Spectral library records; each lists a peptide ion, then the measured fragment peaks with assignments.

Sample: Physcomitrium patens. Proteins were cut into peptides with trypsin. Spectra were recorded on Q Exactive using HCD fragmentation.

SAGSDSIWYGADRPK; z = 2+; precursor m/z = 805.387
101.316: 2.76
110.278: 5.66
126.281: 2.91
131.081: 14.09 [a_2+]
145.061: 3.56 [internal-GS]
159.076: 21.90 [b_2+]
159.090: 5.73 [imm(W)]
216.098: 9.32 [b_3+]
231.864: 3.27
244.164: 12.41 [y_2+]
258.106: 4.34
260.087: 5.15 [internal-GSD]
285.118: 4.29 [b_4-H2O+]
303.130: 6.12 [b_4+]
318.973: 3.60
347.118: 5.81 [internal-GSDS]
365.112: 3.45
382.136: 7.36
400.146: 7.47 [b_5-H2O+]
400.192: 4.10 [internal-GADR]
400.267: 23.19 [y_3+]
418.156: 9.94 [b_5+]
435.560: 4.05
452.134: 4.25
469.167: 15.84
487.177: 12.81 [b_6-H2O+]
496.748: 4.57 [y_8++]
505.185: 4.98 [b_6+]
515.292: 4.95 [y_4+]
572.266: 5.79
580.671: 3.46
582.248: 13.92
586.321: 5.01 [y_5+]
590.278: 9.25 [a_7+]
600.262: 11.16 [b_7-H2O+]
618.273: 9.73 [b_7+]
643.351: 58.15 [y_6+]
700.425: 3.28
726.349: 11.48 [y_13++]
726.683: 3.74
726.834: 4.19
786.350: 4.60 [b_8-H2O+]
796.365: 5.13 [prec-H2O++]
975.462: 8.48 [y_8-NH3+]
992.496: 100.00 [y_8+]
1105.590: 16.41 [y_9+]
1192.604: 15.53 [y_10+]
1234.961: 4.09
1307.623: 13.28 [y_11+]
1366.606: 4.69 [b_13+]
Probability: 0.99

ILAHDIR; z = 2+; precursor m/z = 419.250
101.073: 3.24
102.055: 4.20
102.196: 1.71
110.072: 7.98 [imm(H)]
112.065: 1.87
113.063: 4.75
114.644: 1.62
119.050: 7.10
120.081: 4.86
121.078: 6.15
129.065: 2.15
129.102: 8.11
130.086: 3.96
131.083: 8.94
131.096: 14.36
136.076: 10.28
137.073: 100.00
137.083: 4.21
147.044: 4.17
147.092: 2.28
147.113: 4.90
149.024: 4.38
149.107: 9.24
158.093: 2.74 [y_1-NH3+]
159.091: 6.12
161.070: 1.90
161.084: 3.18
170.060: 6.34
174.089: 2.10
175.063: 2.66
175.119: 18.63 [y_1+]
179.107: 3.34
185.056: 1.93
192.077: 2.10
197.129: 3.77
199.181: 19.60 [a_2+]
203.131: 2.15
208.110: 3.82
209.107: 23.52
215.139: 6.26
217.134: 5.42
227.175: 9.98 [b_2+]
234.146: 2.32
237.102: 4.39
237.134: 1.87
238.907: 1.83
243.133: 2.89
253.094: 2.02
270.648: 10.96 [y_4++]
288.203: 42.16 [y_2+]
289.132: 2.17
297.172: 7.62
305.103: 3.35
306.167: 13.38 [y_5++]
324.130: 2.63 [internal-AHD]
327.187: 2.60
360.722: 1.99
362.708: 6.56 [y_6++]
367.220: 1.86
385.508: 2.58
394.221: 2.12
403.230: 12.95 [y_3+]
457.204: 2.29
514.255: 2.56
532.273: 9.56
540.287: 5.58 [y_4+]
575.227: 2.66
594.302: 2.98 [y_5-NH3+]
600.274: 4.25
601.269: 12.94
611.326: 25.81 [y_5+]
653.333: 2.94
672.305: 5.61
673.306: 14.89
697.324: 3.24
724.407: 6.66 [y_6+]
Probability: 0.99

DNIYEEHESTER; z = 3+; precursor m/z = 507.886
102.055: 10.18 [imm(E)]
102.940: 8.87
103.052: 27.03
110.072: 48.54 [imm(H)]
120.081: 11.96
131.096: 27.71
136.076: 75.59 [imm(Y)]
143.046: 13.27
149.107: 10.61
158.093: 13.15 [y_1-NH3+]
159.091: 39.94
175.120: 33.11 [y_1+]
179.107: 16.04
185.056: 28.37
186.088: 13.00
189.065: 14.73
202.082: 39.99 [a_2+]
208.978: 10.54
212.067: 14.32 [b_2-H2O+]
217.132: 17.16
230.077: 58.89 [b_2+]
249.159: 12.90
261.136: 11.15
265.117: 12.66
280.129: 20.47
288.132: 15.58
289.131: 84.86
293.110: 12.04
298.139: 26.20
302.149: 12.10
303.146: 28.10
319.168: 12.24
328.141: 10.91
346.846: 9.09
375.215: 14.27
379.676: 48.19 [y_6++]
402.218: 10.69
403.213: 29.25
411.161: 12.21
435.190: 23.29 [y_7-H2O++]
455.210: 17.22
489.302: 27.08
492.241: 33.15 [y_4+]
499.710: 39.77 [y_8-H2O++]
511.229: 16.98
512.229: 79.25
513.228: 100.00
524.246: 60.50
590.249: 75.44 [y_9++]
611.294: 15.84
612.299: 43.75
613.289: 70.65
621.282: 27.78 [y_5+]
637.332: 23.25
646.791: 24.96 [y_10++]
726.376: 19.15
727.371: 21.19
758.346: 22.96 [y_6+]
779.356: 12.94
820.389: 16.77
838.413: 17.42
887.390: 13.37 [y_7+]
914.432: 22.24
936.788: 10.43
1116.998: 10.50
Probability: 0.99